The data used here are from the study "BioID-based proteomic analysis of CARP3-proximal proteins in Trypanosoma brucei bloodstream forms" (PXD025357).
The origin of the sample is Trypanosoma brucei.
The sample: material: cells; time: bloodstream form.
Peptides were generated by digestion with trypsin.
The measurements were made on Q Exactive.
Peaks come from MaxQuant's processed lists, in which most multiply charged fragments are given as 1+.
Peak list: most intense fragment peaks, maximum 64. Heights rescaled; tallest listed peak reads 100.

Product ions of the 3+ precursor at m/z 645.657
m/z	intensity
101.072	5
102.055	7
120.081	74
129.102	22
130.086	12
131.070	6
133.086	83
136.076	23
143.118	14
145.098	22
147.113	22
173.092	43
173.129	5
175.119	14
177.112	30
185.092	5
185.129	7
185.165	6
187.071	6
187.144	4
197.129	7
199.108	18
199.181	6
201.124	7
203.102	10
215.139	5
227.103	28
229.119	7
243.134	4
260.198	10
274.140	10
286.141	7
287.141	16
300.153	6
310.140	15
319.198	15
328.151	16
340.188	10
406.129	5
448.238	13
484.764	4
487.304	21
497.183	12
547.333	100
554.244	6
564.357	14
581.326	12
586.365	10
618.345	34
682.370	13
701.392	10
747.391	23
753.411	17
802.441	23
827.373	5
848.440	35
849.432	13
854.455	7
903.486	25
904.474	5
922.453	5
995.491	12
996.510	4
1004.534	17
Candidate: TATPETPELFTEAVETAK [high]
PTMs: none
Elemental formula: C85H135N19O32
Intensity explained: 39%
Protein match: Uncharacterized protein (Tb09.160.5530, Q38EJ5)
Location: 146-163
Organism: Trypanosoma brucei
Order not shown by the fragments: T1-A2, P4-E8, A13-V14, T16-A17
Peak assignments: immonium E 102.055 | immonium F 120.081 | y1-H2O 129.102 | y1-NH3 130.086 | a2 145.098 | y1 147.113 | b2 173.092 | y2-NH3 201.124 | b3 274.140 | internal EAV 300.153 | internal TPE-H2O 310.140 | y3 319.198 | internal TPE 328.151 | internal PEL 340.188 | y4 448.238 | internal PETPE 554.244 | y6 618.345 | y7 747.391 | b8 827.373 | y8 848.440 | b9-H2O 922.453 | y9 995.491